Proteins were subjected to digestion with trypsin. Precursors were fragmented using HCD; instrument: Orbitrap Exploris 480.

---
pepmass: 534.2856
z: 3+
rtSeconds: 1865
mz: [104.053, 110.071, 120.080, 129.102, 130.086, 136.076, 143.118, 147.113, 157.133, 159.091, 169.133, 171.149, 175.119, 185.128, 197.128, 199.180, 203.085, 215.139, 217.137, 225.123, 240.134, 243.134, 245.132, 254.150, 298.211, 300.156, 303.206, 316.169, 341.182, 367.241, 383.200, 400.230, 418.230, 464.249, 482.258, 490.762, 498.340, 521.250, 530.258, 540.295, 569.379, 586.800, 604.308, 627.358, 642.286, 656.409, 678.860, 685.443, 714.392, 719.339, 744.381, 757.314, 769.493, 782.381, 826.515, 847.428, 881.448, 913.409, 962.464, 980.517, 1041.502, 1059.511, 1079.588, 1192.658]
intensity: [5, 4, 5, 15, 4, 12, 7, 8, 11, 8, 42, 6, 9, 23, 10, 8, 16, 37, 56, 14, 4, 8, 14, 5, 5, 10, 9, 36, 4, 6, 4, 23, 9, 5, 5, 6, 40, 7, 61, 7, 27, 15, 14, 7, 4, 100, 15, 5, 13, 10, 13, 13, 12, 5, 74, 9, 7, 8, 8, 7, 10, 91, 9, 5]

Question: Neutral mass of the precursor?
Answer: Taking the proton mass 1.00728 off the m/z and then multiplying by 3 gives 1599.835 Da.

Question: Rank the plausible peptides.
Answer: IMALIPDKDWN[Deamidated]GVK
Posterior probability: 0.98

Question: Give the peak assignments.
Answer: 147.113 y1 +K, 303.206 y3 +GV, 418.230 y4 +N[Deamidated], 604.308 y5 +W, 719.339 y6 +D, 847.428 y7 +K, 962.464 y8 +D, 1059.511 y9 +P, 530.258 y9++, 586.800 y10++ +I, 678.860 y12++ +AL, 744.381 y13++ +M, 245.132 b2 +IM, 316.169 b3 +A, 129.102 y1-H2O, 130.086 y1-NH3, 1041.502 y9-H2O, 521.250 y9-H2O++, 980.517 b9-NH3, 490.762 b9-NH3++, 217.137 a2, 298.211 ALI internal, 341.182 PDK internal, 642.286 PDKDW internal, 757.314 PDKDWN[Deamidated] internal, 104.053 imm. M, 159.091 imm. W

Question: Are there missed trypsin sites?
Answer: Missed sites: 1, after K8.

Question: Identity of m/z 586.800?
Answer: Peak m/z 586.800 -> y10++: the last 10 residues (IPDKDWNGVK), charge 2+.

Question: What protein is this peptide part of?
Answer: Tetratricopeptide repeat protein (Amuc_0543, B2UP11), residues 164 to 177.